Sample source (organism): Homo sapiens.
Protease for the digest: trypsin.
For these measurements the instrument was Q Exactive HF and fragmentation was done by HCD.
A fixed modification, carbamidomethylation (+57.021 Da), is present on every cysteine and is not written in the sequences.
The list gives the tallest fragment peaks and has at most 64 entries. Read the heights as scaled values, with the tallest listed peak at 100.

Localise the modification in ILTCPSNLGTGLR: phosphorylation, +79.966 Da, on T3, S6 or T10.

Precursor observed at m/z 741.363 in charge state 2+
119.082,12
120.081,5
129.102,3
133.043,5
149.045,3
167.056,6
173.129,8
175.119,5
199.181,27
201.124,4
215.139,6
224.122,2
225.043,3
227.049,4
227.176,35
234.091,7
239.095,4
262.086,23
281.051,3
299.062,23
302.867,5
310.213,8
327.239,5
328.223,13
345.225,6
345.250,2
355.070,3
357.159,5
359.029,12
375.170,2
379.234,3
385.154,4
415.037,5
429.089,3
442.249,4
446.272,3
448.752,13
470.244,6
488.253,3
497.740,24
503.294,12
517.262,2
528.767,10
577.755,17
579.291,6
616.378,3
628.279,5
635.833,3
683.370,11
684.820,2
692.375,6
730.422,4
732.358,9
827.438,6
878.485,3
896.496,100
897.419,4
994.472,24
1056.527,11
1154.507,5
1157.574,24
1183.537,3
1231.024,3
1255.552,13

ion(s): y9++ at 497.740, y10++ at 577.755 and y9+ at 994.472 | fits: S6 | does not fit: T3. ion(s): y5+ at 503.294, y6+ at 616.378 and y7+ at 730.422 | fits: S6 | does not fit: T10. Modified at S6: ILTCPS[+79.9663]NLGTGLR.

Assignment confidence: 99%
Fragment annotation:
175.12  y1+
345.23  y3+
446.27  y4+
503.29  y5+
616.38  y6+
730.42  y7+
897.42  y8+
994.47  y9+
497.74  y9++
1154.51  y10+
577.76  y10++
1255.55  y11+
628.28  y11++
684.82  y12++
227.18  b2+
328.22  b3+
488.25  b4+
896.50  y9-H3PO4+
448.75  y9-H3PO4++
1056.53  y10-H3PO4+
528.77  y10-H3PO4++
1157.57  y11-H3PO4+
579.29  y11-H3PO4++
635.83  y12-H3PO4++
310.21  b3-H2O+
470.24  b4-H2O+
199.18  a2+
692.38  parent-H3PO4++
732.36  parent-H2O++
215.14  LT internal
234.09  TC-CO internal
262.09  TC internal
357.16  LTC-H2O internal
375.17  LTC internal
133.04  imm. C(cam)